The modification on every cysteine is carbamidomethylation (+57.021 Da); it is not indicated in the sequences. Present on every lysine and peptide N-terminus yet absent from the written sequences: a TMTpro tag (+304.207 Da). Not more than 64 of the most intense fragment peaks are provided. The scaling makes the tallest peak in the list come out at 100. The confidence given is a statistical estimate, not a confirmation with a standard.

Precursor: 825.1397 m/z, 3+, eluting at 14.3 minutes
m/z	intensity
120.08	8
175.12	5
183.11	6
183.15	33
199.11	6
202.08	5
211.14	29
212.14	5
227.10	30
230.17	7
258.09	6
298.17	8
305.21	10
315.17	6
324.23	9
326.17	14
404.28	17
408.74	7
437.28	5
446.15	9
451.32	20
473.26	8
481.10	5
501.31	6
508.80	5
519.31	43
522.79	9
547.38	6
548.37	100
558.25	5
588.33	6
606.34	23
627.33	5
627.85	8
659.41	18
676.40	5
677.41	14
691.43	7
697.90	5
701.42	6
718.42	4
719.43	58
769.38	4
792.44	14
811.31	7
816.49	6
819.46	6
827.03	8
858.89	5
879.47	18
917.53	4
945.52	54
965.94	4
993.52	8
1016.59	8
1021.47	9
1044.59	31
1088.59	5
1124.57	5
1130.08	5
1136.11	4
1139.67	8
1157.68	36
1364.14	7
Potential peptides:
1. VN(+0.98)SLPEVLPILNSDEPK 99%
Modified residues: deamidation on N2
Monoisotopic mass: 2472.3973 Da
Backbone bonds with an ion: 13 of 16
Protein's organism: Homo sapiens
Precursor neutral mass: 2472.397 Da
Residues the ladder does not order: P5-E6, P9-L11
Matched peaks: y_2 (548.37), b_4 (719.43), b_6 (945.52), b_2 (519.31), b_8 (1157.68), int LP-CO (183.15), b_7 (1044.59), int PE (227.10), int LP (211.14), b_3 (606.34), y_1 (451.32), y_5 (879.47), y_3-H2O (659.41), b_1 (404.28), int PEV (326.17), y_4 (792.44), y_3 (677.41), tag ion (305.21), int NSDE (446.15), int LPI (324.23), b_8-H2O (1139.67), y_6 (993.52), int SLP (298.17), a_7 (1016.59), a_4 (691.43), b_3-H2O (588.33), b_4-H2O (701.42), int LNS (315.17), prec-NH3^3+ (819.46), int PE-CO (199.11), int NS (202.08), y_7-H2O (1088.59), a_6 (917.53)

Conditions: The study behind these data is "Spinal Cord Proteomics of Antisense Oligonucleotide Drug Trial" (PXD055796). Organism of origin: Homo sapiens. The sample: run type: fraction series; material: spinal cord tissue; extract: high-pH reversed-phase peptide fraction; fraction: 86. Protease: trypsin. Fragmentation: HCD; instrument: Orbitrap Astral.